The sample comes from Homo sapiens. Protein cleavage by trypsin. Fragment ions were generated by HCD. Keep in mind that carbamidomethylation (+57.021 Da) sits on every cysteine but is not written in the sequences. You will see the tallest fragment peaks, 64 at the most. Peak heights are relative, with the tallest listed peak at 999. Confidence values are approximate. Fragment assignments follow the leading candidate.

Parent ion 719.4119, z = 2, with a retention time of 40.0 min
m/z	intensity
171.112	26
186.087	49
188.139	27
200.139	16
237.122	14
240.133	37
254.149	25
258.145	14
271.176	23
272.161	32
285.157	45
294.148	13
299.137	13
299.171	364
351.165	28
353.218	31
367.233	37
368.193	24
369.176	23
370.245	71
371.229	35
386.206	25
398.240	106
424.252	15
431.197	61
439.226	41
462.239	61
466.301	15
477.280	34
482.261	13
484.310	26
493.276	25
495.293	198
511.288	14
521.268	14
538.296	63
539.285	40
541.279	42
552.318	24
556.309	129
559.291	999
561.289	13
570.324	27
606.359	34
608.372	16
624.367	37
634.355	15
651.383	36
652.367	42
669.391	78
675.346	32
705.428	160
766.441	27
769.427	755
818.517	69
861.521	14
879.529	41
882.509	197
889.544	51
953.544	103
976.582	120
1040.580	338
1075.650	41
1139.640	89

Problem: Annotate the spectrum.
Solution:
b2	171.112
internal-GQ	186.087
internal-VSA-H2O	240.133
internal-SAL-H2O	254.149
internal-VSA	258.145
a3	271.176
internal-SAL	272.161
internal-GQV	285.157
y2	294.148
b3	299.171
a4	370.245
internal-VSAL	371.229
internal-QVSA	386.206
b4	398.240
y4	462.239
y9++	477.280
y5-CH4SO	495.293
b6-H2O	538.296
b6-NH3	539.285
b6	556.309
y5	559.291
y11++	570.324
y6-CH4SO	608.372
y12++	634.355
b7-H2O	651.383
b7-NH3	652.367
b7	669.391
y7-CH4SO	705.428
b8	766.441
y7	769.427
y8-CH4SO	818.517
b9-H2O	861.521
b9	879.529
y8	882.509
y9-CH4SO	889.544
y9	953.544
b10	976.582
y10	1040.580
y11-CH4SO	1075.650
y11	1139.640

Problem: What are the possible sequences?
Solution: LGQVSALPLPPAM[Oxidation]K 0.99

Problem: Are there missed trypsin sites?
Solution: No missed cleavages.